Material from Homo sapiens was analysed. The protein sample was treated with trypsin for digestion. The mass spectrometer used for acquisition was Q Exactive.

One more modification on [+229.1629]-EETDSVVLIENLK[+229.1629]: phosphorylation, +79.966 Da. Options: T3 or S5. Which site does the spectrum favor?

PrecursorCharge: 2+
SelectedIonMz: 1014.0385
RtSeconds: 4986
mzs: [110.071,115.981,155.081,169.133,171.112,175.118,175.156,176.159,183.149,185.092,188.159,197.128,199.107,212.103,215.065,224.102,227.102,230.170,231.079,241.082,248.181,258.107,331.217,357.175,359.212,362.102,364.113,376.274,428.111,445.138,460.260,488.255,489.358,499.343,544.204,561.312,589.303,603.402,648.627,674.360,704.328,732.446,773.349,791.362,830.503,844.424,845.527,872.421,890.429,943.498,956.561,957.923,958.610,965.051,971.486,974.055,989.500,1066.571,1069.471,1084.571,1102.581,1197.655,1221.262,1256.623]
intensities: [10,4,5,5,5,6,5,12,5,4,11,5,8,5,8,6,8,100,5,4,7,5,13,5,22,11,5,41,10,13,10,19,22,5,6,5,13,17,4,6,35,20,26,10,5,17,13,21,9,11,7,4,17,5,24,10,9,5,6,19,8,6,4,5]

[+229.1629]-EETDS[+79.9663]VVLIENLK[+229.1629], with S5 as the site. Agreement with b3+ at 589.303 and b4+ at 704.328 is found for S5 but not for T3.

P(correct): 99%
Ions assigned:
* 230.17 = intact tag
* 331.22 = a1+
* 357.18 = int IEN
* 359.21 = b1+
* 376.27 = y1+
* 460.26 = a2+
* 488.26 = b2+
* 489.36 = y2+
* 561.31 = a3+
* 589.30 = b3+
* 603.40 = y3+
* 704.33 = b4+
* 732.45 = y4+
* 773.35 = b5-H3PO4+
* 845.53 = y5+
* 872.42 = b6-H3PO4+
* 958.61 = y6+
* 965.05 = precursor-H3PO4++
* 971.49 = b7-H3PO4+
* 1069.47 = b7+
* 1084.57 = b8-H3PO4+
* 1197.66 = b9-H3PO4+